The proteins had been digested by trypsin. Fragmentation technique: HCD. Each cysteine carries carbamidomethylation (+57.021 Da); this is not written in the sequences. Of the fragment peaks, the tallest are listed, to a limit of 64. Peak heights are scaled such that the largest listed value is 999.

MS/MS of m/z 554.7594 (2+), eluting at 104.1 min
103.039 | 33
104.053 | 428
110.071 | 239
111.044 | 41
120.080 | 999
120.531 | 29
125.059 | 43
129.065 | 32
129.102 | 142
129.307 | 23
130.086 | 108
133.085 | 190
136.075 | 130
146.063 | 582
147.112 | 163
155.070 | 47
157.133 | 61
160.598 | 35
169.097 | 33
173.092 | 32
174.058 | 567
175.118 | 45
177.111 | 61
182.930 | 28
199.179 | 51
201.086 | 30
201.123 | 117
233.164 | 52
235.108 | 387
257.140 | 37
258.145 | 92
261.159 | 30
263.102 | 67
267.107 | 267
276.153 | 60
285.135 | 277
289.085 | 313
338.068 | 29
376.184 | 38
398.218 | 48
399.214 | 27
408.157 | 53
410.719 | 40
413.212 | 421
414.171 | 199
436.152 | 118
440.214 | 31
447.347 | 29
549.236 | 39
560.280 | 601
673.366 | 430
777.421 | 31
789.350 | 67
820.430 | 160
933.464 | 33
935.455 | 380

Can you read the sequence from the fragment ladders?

Charge 2+ and m/z 554.7594 put the neutral mass of the precursor at 1107.504 Da.

y series, C-terminal end first, starting from the mass of water plus a proton (19.018):
y1 147.112: +128.094 = K
y2 276.153: +129.041 = E
y3 413.212: +137.059 = H
y4 560.280: +147.068 = F
y5 673.366: +113.086 = L/I
y6 820.430: +147.064 = F
y7 935.455: +115.025 = D
Delta mass, final y ion to intact peptide (MH+): 173.06 = M with the terminal +42.01

Series: b; read from: N-terminus; start: a proton (1.007):
b1 174.058: +173.051 = M with the terminal +42.01
b2 289.085: +115.027 = D
b3 436.152: +147.067 = F
b4 549.236: +113.084 = L/I

The match is the peptide [Acetyl]-MDFIFHEK. Its calculated mass is 1107.506 Da. The masses do not tell L from I, so that choice is not read from the ladders.

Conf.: 99%
Matched peaks:
104.053 → immonium M
110.071 → immonium H
120.080 → immonium F
129.102 → y1-H2O
130.086 → y1-NH3
146.063 → a1
147.112 → y1
174.058 → b1
233.164 → internal FI-CO
235.108 → internal DF-CO
257.140 → internal FH-CO
258.145 → y2-H2O
261.159 → internal FI
263.102 → internal DF
267.107 → internal HE
276.153 → y2
285.135 → internal FH
289.085 → b2
376.184 → internal DFI
398.218 → internal IFH
408.157 → a3
410.719 → y6²⁺
413.212 → y3
436.152 → b3
549.236 → b4
560.280 → y4
673.366 → y5
820.430 → y6
935.455 → y7